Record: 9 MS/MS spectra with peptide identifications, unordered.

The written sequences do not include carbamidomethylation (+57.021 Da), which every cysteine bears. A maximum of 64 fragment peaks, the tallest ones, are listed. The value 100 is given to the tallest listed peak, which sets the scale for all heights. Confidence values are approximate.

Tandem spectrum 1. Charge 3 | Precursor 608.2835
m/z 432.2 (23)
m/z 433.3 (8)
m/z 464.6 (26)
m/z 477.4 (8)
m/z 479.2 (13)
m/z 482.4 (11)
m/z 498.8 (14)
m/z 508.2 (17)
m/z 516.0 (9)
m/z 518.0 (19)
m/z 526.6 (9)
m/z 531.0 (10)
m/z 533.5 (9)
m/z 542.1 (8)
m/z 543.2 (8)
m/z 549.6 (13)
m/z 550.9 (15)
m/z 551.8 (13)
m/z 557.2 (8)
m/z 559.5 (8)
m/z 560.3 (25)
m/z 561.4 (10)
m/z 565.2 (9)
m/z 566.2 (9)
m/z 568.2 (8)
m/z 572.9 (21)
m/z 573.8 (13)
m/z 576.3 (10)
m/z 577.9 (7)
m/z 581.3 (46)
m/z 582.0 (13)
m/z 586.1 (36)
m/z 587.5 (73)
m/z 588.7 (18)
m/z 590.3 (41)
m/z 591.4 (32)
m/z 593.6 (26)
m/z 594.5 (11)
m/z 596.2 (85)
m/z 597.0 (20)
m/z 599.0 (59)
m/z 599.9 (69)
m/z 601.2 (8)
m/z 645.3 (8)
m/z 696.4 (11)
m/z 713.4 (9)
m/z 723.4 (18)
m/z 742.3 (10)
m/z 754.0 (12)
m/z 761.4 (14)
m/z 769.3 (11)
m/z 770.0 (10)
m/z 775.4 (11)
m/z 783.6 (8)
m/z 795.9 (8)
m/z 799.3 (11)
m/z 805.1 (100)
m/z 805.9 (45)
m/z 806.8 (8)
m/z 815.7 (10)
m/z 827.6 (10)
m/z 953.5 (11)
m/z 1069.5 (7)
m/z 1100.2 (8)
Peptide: TLDGEHANDFYQGSLR
Estimated confidence: probable
Calculated mass: 1821.8282 Da; Precursor mass error: +0.3 ppm; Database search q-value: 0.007; Observed mass: 1821.829 Da
Assignments:
y4: 432.2
y5: 560.3
y6: 723.4
y10^2+: 586.1
y14^2+: 805.1
b9: 953.5
b9^2+: 477.4
b10: 1100.2
y14-18^2+: 795.9
b12^2+ or a7: 696.4
y4 13C: 433.3
y5 13C: 561.4

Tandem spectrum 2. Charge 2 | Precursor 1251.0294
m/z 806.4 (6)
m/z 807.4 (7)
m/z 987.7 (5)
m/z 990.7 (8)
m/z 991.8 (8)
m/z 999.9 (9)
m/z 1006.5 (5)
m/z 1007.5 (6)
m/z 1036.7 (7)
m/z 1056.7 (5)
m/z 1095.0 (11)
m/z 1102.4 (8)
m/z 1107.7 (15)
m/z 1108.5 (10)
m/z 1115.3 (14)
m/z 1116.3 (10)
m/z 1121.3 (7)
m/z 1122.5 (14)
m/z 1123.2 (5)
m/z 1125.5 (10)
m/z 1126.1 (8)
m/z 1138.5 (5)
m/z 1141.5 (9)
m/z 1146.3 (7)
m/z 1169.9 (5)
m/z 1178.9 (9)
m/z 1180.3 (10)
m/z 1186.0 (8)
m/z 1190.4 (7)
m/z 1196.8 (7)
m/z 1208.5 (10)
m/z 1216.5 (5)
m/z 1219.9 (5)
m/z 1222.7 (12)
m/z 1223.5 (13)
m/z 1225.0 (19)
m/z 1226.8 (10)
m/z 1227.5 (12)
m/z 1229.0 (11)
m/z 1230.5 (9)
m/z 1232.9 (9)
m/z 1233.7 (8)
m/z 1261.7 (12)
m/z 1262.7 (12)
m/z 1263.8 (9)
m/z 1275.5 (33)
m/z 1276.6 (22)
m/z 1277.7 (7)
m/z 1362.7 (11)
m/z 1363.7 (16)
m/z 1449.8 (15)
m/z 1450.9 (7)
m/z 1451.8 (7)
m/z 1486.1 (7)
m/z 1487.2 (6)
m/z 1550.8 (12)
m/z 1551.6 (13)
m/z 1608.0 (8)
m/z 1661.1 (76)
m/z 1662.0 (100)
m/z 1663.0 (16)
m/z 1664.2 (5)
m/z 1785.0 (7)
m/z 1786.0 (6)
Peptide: NDDGWESFTSSPGDSLAYSYFR
Estimated confidence: probable
Calculated mass: 2500.0455 Da; Precursor mass error: -0.5 ppm; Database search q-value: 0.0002; Observed mass: 2500.044 Da
Assignments:
y6: 806.4
y8: 1006.5
y11: 1275.5
y12: 1362.7
y13: 1449.8
y14: 1550.8
y16: 1785.0
b10-17: 1122.5
b11-18: 1208.5
y11 13C: 1276.6
y13 13C: 1450.9
y14 13C: 1551.6
y16 13C: 1786.0

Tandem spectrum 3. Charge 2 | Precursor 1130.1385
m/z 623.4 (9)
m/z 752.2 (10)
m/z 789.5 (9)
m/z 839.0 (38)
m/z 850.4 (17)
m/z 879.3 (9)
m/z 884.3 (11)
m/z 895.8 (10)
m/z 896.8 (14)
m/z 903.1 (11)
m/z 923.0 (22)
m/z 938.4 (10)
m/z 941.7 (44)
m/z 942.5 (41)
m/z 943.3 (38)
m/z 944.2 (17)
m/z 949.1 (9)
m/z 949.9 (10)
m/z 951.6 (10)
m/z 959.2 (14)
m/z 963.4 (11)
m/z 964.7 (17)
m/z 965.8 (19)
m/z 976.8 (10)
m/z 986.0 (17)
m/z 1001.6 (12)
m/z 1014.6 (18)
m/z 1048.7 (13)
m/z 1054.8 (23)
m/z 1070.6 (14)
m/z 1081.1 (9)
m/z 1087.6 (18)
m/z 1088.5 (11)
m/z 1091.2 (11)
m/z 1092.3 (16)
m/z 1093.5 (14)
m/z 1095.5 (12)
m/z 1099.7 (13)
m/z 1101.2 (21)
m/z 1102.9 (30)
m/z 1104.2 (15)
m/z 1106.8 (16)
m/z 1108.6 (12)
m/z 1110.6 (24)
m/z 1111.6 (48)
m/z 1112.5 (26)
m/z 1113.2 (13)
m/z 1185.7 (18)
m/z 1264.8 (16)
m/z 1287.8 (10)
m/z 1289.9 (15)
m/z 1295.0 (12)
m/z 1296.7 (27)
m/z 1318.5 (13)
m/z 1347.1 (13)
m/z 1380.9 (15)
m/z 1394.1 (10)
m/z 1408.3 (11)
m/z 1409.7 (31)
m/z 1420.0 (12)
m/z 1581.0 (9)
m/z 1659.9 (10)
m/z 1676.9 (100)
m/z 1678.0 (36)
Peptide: LQDLLPGIINQLGPDNLANLK
Estimated confidence: probable
Calculated mass: 2258.2634 Da; Precursor mass error: -0.4 ppm; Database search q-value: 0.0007; Observed mass: 2258.262 Da
Assignments:
y8: 884.3
y9: 941.7
y10: 1054.8
y12: 1296.7
y13: 1409.7
y16: 1676.9
y16^2+: 839.0
y17^2+: 895.8
b8: 850.4
y16 13C: 1678.0

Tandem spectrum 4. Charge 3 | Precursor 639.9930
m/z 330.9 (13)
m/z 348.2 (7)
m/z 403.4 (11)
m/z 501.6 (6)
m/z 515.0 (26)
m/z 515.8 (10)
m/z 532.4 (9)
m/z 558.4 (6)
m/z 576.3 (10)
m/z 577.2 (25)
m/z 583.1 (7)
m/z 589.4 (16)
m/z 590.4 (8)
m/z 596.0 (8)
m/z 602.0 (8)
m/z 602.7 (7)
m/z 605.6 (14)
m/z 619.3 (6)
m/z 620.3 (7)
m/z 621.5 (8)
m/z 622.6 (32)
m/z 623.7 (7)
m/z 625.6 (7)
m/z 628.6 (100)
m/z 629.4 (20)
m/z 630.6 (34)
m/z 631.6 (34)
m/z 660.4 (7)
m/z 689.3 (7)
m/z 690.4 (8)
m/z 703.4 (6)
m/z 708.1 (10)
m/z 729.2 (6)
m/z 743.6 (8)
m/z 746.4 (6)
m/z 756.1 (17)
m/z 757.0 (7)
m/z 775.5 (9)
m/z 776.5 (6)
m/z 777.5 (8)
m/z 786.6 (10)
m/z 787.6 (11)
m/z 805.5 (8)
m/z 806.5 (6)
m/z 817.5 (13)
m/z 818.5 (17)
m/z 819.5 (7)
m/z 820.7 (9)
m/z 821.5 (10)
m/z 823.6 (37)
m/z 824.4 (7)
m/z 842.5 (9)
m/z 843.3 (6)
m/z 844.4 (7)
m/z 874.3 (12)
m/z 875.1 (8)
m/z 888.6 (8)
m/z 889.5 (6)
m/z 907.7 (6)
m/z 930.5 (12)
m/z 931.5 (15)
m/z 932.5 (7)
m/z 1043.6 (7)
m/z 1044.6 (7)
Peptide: NGTCAHEFIIDLRPFK
Estimated confidence: confident
Calculated mass: 1916.9567 Da; Precursor mass error: +0.2 ppm; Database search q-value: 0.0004; Observed mass: 1916.957 Da
Assignments:
y5: 660.4
y5^2+: 330.9
y6: 775.5
y7: 888.6
y11^2+: 708.1
y12^2+: 743.6
y13^2+: 823.6
y14^2+: 874.3
y10-18^2+: 630.6
y6 13C: 776.5

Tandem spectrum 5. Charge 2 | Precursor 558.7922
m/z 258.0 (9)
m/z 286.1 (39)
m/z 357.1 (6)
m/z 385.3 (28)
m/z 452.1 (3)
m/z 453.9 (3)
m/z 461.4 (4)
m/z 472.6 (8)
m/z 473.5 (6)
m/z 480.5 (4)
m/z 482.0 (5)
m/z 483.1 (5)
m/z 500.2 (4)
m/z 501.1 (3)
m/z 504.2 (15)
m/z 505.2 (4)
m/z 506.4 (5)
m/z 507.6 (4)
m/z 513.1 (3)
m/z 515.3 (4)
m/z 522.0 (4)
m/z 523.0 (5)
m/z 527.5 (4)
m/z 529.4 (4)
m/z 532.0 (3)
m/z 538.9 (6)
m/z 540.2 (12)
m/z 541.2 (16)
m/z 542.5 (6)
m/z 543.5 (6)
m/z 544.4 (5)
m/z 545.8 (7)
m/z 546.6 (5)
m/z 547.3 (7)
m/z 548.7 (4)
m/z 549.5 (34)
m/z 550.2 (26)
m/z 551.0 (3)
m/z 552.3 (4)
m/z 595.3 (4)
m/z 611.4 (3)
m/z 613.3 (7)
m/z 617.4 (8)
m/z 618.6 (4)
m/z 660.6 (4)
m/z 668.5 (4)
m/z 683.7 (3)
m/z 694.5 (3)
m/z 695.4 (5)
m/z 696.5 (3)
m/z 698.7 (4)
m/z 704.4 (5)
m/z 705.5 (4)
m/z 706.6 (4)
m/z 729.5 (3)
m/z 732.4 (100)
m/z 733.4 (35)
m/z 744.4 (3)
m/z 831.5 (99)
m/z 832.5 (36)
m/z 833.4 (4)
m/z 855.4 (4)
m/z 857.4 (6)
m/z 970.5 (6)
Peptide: DGLVDLDELK
Estimated confidence: confident
Calculated mass: 1115.5710 Da; Precursor mass error: -1.0 ppm; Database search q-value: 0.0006; Observed mass: 1115.570 Da
Assignments:
y4: 504.2
y5: 617.4
y6: 732.4
y7: 831.5
b3: 286.1
b4: 385.3
b5: 500.2
b6: 613.3
b8: 857.4
b9: 970.5
b6-18: 595.3
a3: 258.0
a4: 357.1
precursor-18^2+: 549.5
y4 13C: 505.2
y6 13C: 733.4
y7 13C: 832.5

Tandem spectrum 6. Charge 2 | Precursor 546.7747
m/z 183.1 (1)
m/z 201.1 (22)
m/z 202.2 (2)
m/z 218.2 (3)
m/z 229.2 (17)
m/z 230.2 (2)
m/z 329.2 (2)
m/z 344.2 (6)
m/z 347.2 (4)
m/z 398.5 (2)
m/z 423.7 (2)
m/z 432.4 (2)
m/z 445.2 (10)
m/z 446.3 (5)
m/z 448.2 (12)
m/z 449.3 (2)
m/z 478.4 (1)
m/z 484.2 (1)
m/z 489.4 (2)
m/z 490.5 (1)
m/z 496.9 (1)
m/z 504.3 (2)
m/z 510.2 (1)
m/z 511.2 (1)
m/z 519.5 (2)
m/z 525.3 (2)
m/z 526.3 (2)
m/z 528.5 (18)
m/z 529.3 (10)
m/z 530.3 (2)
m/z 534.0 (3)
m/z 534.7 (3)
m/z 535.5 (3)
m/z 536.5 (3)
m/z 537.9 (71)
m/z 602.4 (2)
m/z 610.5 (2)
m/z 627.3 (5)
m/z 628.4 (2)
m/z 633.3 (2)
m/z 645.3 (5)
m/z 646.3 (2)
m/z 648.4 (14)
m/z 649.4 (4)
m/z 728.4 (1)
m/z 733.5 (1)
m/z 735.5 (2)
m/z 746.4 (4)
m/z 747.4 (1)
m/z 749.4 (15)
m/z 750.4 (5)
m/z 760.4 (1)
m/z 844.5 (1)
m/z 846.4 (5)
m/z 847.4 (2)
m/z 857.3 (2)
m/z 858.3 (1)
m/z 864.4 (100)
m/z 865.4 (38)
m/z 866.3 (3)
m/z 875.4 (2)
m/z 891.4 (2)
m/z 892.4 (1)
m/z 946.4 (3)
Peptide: DIDTTVTEAK
Estimated confidence: confident
Calculated mass: 1091.5346 Da; Precursor mass error: +0.2 ppm; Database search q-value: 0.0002; Observed mass: 1091.535 Da
Assignments:
y2: 218.2
y3: 347.2
y4: 448.2
y6: 648.4
y7: 749.4
y8: 864.4
b2: 229.2
b3: 344.2
b4: 445.2
b6: 645.3
b7: 746.4
b9: 946.4
y8-18: 846.4
y8-18^2+: 423.7
b6-18: 627.3
a2 or y2-17: 201.1
precursor-18^2+: 537.9
y4 13C: 449.3
b6-18 13C: 628.4
b6 13C: 646.3
y6 13C: 649.4
b7 13C: 747.4
y7 13C: 750.4
y8 13C: 865.4

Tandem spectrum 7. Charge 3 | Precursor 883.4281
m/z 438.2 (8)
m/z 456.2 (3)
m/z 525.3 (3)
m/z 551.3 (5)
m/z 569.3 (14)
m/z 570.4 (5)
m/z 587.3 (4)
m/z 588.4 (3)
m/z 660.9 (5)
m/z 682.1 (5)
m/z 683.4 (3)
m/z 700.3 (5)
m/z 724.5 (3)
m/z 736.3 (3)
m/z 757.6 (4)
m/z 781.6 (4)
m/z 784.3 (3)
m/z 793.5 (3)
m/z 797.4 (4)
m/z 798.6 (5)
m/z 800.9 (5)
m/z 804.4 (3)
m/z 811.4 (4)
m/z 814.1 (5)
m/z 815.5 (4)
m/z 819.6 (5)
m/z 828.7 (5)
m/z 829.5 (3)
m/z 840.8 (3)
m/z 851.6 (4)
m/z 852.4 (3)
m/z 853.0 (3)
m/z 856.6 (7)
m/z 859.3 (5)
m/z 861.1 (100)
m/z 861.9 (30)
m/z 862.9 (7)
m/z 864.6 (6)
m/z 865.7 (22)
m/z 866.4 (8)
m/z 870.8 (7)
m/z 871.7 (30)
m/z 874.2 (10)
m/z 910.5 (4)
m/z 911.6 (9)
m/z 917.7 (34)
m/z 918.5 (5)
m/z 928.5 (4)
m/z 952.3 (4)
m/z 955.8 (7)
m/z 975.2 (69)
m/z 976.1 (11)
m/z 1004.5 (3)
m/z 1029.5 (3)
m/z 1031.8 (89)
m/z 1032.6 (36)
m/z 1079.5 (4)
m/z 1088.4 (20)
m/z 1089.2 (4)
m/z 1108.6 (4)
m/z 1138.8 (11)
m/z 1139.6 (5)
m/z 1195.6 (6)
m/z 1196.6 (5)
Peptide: EENTLLDIPGGEHPGADLQEVSAEK
Estimated confidence: probable
Calculated mass: 2647.2613 Da; Precursor mass error: +0.4 ppm; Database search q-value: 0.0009; Observed mass: 2647.262 Da
Assignments:
y17^2+: 861.1
y18^2+: 917.7
y19^2+: 975.2
y20^2+: 1031.8
y21^2+: 1088.4
y22^2+: 1138.8
y23^2+: 1195.6
b5: 587.3
b6: 700.3
b7: 815.5
b8: 928.5
b4-18: 456.2
b5-18: 569.3
b8-17: 911.6
b5-18 13C: 570.4

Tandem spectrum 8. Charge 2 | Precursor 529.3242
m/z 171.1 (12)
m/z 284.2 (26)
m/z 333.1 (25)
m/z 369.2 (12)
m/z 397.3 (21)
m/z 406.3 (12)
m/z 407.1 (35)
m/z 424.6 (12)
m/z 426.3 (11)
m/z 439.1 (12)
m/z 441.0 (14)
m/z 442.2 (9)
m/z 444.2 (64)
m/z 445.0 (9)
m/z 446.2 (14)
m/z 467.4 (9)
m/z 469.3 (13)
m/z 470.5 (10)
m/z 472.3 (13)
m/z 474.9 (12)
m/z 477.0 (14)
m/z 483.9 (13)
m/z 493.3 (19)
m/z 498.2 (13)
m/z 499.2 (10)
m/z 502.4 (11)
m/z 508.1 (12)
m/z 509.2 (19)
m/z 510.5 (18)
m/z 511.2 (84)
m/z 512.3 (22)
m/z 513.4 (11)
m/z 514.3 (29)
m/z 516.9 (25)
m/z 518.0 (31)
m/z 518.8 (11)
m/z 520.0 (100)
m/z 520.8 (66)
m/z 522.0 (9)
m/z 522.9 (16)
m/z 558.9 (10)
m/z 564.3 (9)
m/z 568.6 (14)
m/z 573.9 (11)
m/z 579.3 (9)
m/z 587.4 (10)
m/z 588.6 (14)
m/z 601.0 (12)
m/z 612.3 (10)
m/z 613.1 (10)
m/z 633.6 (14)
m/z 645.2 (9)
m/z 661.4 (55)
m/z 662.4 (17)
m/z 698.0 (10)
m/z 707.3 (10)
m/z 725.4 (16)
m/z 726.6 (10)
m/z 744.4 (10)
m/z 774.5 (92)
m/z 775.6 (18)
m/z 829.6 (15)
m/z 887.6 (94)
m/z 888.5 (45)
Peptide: VAILQSLWK
Estimated confidence: confident
Calculated mass: 1056.6332 Da; Precursor mass error: +0.6 ppm; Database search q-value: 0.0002; Observed mass: 1056.634 Da
Assignments:
y2: 333.1
y3: 446.2
y5: 661.4
y6: 774.5
y7: 887.6
y7^2+: 444.2
b2: 171.1
b3: 284.2
b4: 397.3
b7: 725.4
precursor-18^2+: 520.0
y5 13C: 662.4
y6 13C: 775.6
y7 13C: 888.5

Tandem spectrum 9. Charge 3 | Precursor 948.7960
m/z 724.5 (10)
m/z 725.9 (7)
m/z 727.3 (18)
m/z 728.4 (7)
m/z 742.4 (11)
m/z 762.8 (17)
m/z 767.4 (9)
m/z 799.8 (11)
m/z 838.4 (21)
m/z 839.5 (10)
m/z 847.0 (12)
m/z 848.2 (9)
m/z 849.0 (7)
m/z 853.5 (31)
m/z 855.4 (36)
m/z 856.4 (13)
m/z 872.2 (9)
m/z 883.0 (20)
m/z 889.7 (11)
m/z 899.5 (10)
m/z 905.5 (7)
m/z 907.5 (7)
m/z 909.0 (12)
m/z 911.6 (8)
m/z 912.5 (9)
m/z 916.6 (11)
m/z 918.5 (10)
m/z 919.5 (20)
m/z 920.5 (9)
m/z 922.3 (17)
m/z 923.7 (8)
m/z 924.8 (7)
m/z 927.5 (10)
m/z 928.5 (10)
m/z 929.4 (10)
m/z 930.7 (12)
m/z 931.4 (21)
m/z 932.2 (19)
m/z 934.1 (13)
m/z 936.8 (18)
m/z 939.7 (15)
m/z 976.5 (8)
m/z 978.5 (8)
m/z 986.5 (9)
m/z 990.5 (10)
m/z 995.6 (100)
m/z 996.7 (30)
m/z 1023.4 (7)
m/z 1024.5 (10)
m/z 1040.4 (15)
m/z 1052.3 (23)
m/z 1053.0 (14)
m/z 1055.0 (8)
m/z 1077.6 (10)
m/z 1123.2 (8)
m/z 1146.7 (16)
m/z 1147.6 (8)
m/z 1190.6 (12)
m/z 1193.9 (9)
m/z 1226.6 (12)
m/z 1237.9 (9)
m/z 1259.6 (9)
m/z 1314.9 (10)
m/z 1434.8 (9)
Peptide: DLAAGSNILPADGNM[+15.9949]EIVQADVTEGAEK
Estimated confidence: probable
Calculated mass: 2843.3495 Da; Precursor mass error: +5.9 ppm; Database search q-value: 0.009; Observed mass: 2843.366 Da
Assignments:
y9: 919.5
y11: 1146.7
y12: 1259.6
y16^2+: 853.5
y17^2+: 911.6
y19^2+: 995.6
y20^2+: 1052.3
y24^2+: 1237.9
b8: 742.4
b9: 855.4
b11: 1023.4
b18^2+: 899.5
b8-18: 724.5
b9 13C: 856.4
y9 13C: 920.5
y11 13C: 1147.6

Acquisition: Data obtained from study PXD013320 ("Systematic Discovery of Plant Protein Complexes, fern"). The sample was taken from Ceratopteris richardii. The protease used was trypsin. Instrument = Orbitrap Fusion. Expect fragment mass errors of up to 0.5 m/z.